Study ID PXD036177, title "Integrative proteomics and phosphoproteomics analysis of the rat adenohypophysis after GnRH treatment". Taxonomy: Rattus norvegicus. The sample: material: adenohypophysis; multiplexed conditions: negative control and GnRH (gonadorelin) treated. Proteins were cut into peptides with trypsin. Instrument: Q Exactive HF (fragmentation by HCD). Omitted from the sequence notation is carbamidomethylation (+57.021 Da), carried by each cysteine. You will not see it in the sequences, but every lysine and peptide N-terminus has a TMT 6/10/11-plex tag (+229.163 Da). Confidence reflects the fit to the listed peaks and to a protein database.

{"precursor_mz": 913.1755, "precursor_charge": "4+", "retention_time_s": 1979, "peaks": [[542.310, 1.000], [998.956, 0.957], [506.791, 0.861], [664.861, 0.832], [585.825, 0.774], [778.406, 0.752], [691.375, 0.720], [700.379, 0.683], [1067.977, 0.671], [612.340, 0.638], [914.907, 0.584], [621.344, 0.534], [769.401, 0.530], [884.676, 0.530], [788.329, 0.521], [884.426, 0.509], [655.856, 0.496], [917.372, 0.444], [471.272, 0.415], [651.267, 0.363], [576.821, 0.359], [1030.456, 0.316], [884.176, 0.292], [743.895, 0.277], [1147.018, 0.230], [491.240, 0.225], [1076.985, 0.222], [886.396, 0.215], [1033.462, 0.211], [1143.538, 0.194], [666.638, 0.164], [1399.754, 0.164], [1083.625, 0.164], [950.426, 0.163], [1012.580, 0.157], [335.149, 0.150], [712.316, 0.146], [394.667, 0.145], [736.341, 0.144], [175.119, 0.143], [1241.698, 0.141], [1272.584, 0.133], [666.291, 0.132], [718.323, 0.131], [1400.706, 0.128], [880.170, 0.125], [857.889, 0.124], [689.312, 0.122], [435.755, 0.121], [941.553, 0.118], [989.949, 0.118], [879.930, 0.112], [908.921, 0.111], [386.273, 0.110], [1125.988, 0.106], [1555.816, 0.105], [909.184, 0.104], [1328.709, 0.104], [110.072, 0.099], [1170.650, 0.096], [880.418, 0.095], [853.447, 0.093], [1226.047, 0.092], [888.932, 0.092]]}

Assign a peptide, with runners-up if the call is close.
1. RPAASSAAAASASASS[+79.9663]PAGGGGEAQELLEHCGVCR (very high)

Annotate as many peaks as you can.
110.072 is imm(H) | 175.119 is y_1+ | 335.149 is y_2+ | 386.273 is b_1+ | 394.667 is y_6++ | 435.755 is b_7++ | 471.272 is b_8++ | 491.240 is y_4+ | 506.791 is b_9++ | 542.310 is b_10++ | 576.821 is b_11-H2O++ | 585.825 is b_11++ | 612.340 is b_12-H2O++ | 621.344 is b_12++ | 651.267 is y_5+ | 655.856 is b_13-H2O++ | 664.861 is b_13++ | 691.375 is b_14-H2O++ | 700.379 is b_14++ | 736.341 is y_12++ | 743.895 is b_15++ | 778.406 is b_16-H3PO4++ | 788.329 is y_6+ | 857.889 is y_15++ | 886.396 is y_16++ | 908.921 is parent-NH3++++ | 914.907 is y_17++ | 917.372 is y_7+ | 950.426 is y_18++ | 989.949 is y_19-H2O++ | 998.956 is y_19++ | 1012.580 is b_9+ | 1030.456 is y_8+ | 1033.462 is y_20-H3PO4++ | 1076.985 is y_21-H3PO4++ | 1083.625 is b_10+ | 1143.538 is y_9+ | 1170.650 is b_11+ | 1272.584 is y_10+ | 1328.709 is b_13+ | 1399.754 is b_14+ | 1555.816 is b_16-H3PO4+

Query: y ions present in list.
y1, y2, y4, y5, y6, y7, y8, y9, y10, y12, y15, y16, y17, y18 and y19.